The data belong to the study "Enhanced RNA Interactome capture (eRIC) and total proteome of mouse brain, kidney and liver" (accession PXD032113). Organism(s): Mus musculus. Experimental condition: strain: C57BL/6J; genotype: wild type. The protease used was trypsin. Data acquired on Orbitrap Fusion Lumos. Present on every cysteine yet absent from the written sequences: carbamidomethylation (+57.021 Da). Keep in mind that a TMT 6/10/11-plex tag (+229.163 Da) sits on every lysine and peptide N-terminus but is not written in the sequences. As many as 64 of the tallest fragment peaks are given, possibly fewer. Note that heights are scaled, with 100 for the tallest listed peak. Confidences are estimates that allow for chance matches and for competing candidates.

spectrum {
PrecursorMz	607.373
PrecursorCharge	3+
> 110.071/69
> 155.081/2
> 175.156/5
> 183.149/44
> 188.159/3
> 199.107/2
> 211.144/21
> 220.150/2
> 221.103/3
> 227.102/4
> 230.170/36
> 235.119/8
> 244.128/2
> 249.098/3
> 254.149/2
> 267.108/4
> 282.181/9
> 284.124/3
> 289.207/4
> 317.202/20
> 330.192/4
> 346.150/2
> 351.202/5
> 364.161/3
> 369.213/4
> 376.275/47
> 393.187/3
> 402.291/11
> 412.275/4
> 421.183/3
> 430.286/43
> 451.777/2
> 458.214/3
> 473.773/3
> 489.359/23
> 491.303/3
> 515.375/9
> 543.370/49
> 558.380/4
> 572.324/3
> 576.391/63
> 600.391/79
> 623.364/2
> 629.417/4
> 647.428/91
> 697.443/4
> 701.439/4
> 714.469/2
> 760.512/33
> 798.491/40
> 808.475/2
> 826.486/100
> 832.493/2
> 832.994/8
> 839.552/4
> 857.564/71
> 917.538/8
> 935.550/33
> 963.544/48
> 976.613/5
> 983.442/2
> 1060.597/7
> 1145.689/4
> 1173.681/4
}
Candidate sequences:
#1 SLLGPEHPLASLK [0.99]
Formula: C78[13C]8H144N18[15N]2O22 | Matched intensity: 94% | Cleavages seen: 12 of 12 | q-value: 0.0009 | Observed mass: 1819.097 Da | Stretches of unproven order: none
Explained peaks: 110.071 imm(H) | 155.081 int GP | 183.149 int PL-CO | 199.107 int PE-CO | 211.144 int PL | 227.102 int PE | 230.170 intact tag | 235.119 int HP | 249.098 int EH-H2O | 267.108 int EH | 282.181 int PLA | 284.124 int GPE | 289.207 a1 | 317.202 b1 | 346.150 int PEH-H2O | 364.161 int PEH | 369.213 int PLAS | 376.275 y1 | 402.291 a2 | 412.275 b2-H2O | 421.183 int GPEH | 430.286 b2 | 489.359 y2 | 515.375 a3 | 543.370 b3 | 558.380 y3-H2O | 576.391 y3 | 600.391 b4 | 629.417 y4-H2O | 647.428 y4 | 697.443 b5 | 760.512 y5 | 798.491 a6 | 808.475 b6-H2O | 826.486 b6 | 839.552 y6-H2O | 857.564 y6 | 935.550 a7 | 963.544 b7 | 976.613 y7-H2O | 1060.597 b8 | 1145.689 a9 | 1173.681 b9